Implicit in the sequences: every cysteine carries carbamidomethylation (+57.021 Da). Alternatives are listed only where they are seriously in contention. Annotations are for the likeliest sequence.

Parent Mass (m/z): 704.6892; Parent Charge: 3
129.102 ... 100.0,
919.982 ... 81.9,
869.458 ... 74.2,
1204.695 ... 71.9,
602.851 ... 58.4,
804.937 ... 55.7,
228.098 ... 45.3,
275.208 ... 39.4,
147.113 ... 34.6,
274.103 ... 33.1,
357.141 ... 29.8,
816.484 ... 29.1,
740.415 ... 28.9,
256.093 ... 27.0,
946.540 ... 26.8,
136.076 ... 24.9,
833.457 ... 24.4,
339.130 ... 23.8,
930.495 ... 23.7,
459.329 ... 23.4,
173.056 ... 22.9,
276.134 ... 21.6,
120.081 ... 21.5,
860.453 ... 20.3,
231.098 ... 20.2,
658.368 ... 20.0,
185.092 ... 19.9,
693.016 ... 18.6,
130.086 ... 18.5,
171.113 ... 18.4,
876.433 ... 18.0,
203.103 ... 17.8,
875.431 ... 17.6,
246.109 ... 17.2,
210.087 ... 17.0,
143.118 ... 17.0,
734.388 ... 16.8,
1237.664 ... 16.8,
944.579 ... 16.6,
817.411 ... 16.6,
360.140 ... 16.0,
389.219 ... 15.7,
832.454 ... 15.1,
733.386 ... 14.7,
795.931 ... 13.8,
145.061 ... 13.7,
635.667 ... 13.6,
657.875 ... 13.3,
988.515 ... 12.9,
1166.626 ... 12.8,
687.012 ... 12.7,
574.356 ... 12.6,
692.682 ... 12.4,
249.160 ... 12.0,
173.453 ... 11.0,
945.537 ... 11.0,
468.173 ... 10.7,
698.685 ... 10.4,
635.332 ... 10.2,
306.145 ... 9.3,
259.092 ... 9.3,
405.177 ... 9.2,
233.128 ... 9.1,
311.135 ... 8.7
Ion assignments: 147.113 y1 +K | 275.208 y2 +K | 459.329 y4 +AI | 574.356 y5 +D | 816.484 y7 +IE | 944.579 y8 +K | 1204.695 y10 +PY | 602.851 y10++ | 740.415 y12++ +FQ | 804.937 y13++ +E | 869.458 y14++ +E | 919.982 y15++ +T | 173.056 b2 +DG | 274.103 b3 +T | 129.102 y1-H2O | 130.086 y1-NH3 | 657.875 y11-H2O++ | 658.368 y11-NH3++ | 795.931 y13-H2O++ | 860.453 y14-H2O++ | 256.093 b3-H2O | 357.141 b4-H2O | 145.061 a2 | 246.109 a3 | 698.685 parent-H2O+++ | 185.092 internal TT-H2O | 203.103 internal TT | 231.098 internal TE | 259.092 internal EE | 276.134 internal FQ | 360.140 internal TEE | 389.219 internal PYK | 405.177 internal EFQ | 120.081 immonium F | 136.076 immonium Y
Peptide call: DGTTEEFQPYKIEDAIKK, 99%
Modified residues: none
Chemical formula: C94H146N22O33
Calculated monoisotopic mass: 2111.0423 Da
Precursor mass error: +1.7 ppm
Explained intensity: 69%
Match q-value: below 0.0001
From protein: Ribonucleotide reductase of class III (Anaerobic), large subunit (nrdD, A0AA86AIQ1)
Observed mass: 2111.046 Da
Residues the ladder does not order: D1-G2, F7-Q8, P9-Y10, I12-E13, A15-I16

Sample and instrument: Organisms in this study: Sulfurospirillum multivorans and Sulfurospirillum cavolei NBRC 109482. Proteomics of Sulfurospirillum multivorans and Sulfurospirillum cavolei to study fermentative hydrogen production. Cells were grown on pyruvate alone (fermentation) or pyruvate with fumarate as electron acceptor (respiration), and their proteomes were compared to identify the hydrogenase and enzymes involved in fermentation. Recorded for this sample: material: cells; extract: crude extract, short SDS gel cleanup. Peptides were generated by digestion with trypsin. Fragmentation: HCD; instrument: Orbitrap Fusion.